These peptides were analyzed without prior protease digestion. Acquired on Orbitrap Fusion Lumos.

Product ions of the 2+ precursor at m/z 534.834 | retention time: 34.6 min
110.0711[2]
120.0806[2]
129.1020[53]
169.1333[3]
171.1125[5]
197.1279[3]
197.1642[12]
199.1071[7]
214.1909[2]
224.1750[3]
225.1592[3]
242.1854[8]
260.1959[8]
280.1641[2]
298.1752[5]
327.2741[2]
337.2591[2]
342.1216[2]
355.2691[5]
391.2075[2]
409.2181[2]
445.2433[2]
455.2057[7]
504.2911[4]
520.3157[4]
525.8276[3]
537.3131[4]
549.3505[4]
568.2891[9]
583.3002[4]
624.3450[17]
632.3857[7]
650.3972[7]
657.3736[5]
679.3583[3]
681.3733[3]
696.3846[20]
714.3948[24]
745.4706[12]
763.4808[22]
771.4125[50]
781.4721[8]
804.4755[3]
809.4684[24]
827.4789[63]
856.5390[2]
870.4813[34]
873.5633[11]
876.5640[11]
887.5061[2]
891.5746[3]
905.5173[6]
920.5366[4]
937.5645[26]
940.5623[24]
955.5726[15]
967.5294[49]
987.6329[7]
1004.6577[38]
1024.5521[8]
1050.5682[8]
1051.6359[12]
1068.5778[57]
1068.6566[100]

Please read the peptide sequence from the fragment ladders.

The neutral mass calculated from the precursor m/z 534.834 and charge 2+ is 1067.653 Da.

y ions in order from the C-terminus, measured from water plus a proton (19.018):
y2 260.1959: +241.1781 = a gap that may be K + L/I (this step gives no order)
y4 520.3157: +260.1198 = a gap that may be L/I + M(+15.99), or P + Y (this step gives no order)
y5 657.3736: +137.0579 = H
y6 714.3948: +57.0212 = G
y7 827.4789: +113.0841 = L/I
y8 940.5623: +113.0834 = L/I
Taking the last y ion from MH+ leaves 128.10 = K

Start at 1.007 (a proton) and follow the b series from the N-terminus:
b2 242.1854: +241.1781 = a gap that may be K + L/I (this step gives no order)
b3 355.2691: +113.0837 = L/I
b5 549.3505: +194.0814 = a gap that may be G + H (this step gives no order)
b6 696.3846: +147.0341 = M(+15.99)
b7 809.4684: +113.0838 = L/I
b8 937.5645: +128.0961 = K
Beyond the last b ion, up to the whole peptide (MH+, less water): 113.09 = L/I

The peptide KIIGHM(ox)LKL is the match, with a theoretical mass of 1067.653 Da. The masses do not tell L from I, so that choice is not read from the ladders.

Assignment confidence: almost certain, 99%
Peak annotations: [(260.20, "y2"), (520.32, "y4"), (657.37, "y5"), (714.39, "y6"), (827.48, "y7"), (940.56, "y8"), (242.19, "b2"), (355.27, "b3"), (549.35, "b5"), (696.38, "b6"), (809.47, "b7"), (937.56, "b8"), (650.40, "y6-CH4SO"), (763.48, "y7-CH4SO"), (876.56, "y8-CH4SO"), (224.18, "b2-H2O"), (225.16, "b2-NH3"), (337.26, "b3-H2O"), (632.39, "b6-CH4SO"), (679.36, "b6-NH3"), (745.47, "b7-CH4SO"), (873.56, "b8-CH4SO"), (920.54, "b8-NH3"), (214.19, "a2"), (327.27, "a3"), (781.47, "a7"), (525.83, "precursor-H2O^2"), (1068.66, "precursor"), (342.12, "internal GHM(ox)"), (455.21, "internal IGHM(ox)"), (110.07, "imm H")]
Looks chimeric with: TPVFSKARY, 2+, precursor 534.80. Ions: b2 199.11, b3 298.18, y3 409.22, b4 445.24, y4 537.31, y5 624.35, y6 771.41, y7 870.48, b8 887.51, y8 967.53